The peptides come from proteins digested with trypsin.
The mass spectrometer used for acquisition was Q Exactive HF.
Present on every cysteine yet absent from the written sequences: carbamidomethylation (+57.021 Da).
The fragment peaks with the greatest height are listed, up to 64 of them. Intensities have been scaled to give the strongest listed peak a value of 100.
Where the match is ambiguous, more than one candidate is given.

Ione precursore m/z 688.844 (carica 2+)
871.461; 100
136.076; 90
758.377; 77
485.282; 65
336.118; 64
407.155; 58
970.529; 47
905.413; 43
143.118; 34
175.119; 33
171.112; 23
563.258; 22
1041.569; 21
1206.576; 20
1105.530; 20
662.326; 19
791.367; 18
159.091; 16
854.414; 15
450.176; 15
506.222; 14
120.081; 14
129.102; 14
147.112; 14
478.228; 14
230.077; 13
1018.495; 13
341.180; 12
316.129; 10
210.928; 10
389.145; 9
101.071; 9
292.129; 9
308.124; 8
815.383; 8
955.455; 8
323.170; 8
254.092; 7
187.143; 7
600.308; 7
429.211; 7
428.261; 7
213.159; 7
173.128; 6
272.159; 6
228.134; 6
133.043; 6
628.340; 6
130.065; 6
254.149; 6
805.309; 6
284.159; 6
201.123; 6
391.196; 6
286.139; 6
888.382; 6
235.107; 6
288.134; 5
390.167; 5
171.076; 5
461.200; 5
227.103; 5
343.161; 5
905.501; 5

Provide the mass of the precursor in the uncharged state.
It is 1375.673 Da, since (m/z − 1.00728) × 2 gives that value.

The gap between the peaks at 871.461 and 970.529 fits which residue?
The match is valine (V): gap 99.068, residue mass 99.068.

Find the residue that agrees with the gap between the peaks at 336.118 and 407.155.
The distance between the peaks is 71.037, which fits the residue mass of alanine (A), 71.037.

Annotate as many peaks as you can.
Y immonium = 136.076 | int AV-CO = 143.118 | int AV = 171.112 | y1 = 175.119 | int VL = 213.159 | int YA = 235.107 | int PGV = 254.149 | int LAS = 272.159 | int GYA = 292.129 | a3 = 308.124 | b3 = 336.118 | b4-H2O = 389.145 | int GYAV = 391.196 | b4 = 407.155 | y4 = 428.261 | a5 = 478.228 | y5 = 485.282 | b5 = 506.222 | y6 = 600.308 | y8 = 758.377 | y9 = 871.461 | y10 = 970.529 | y11 = 1041.569

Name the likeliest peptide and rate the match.
DGYAVLASDGPGVR
Conf.: 0.99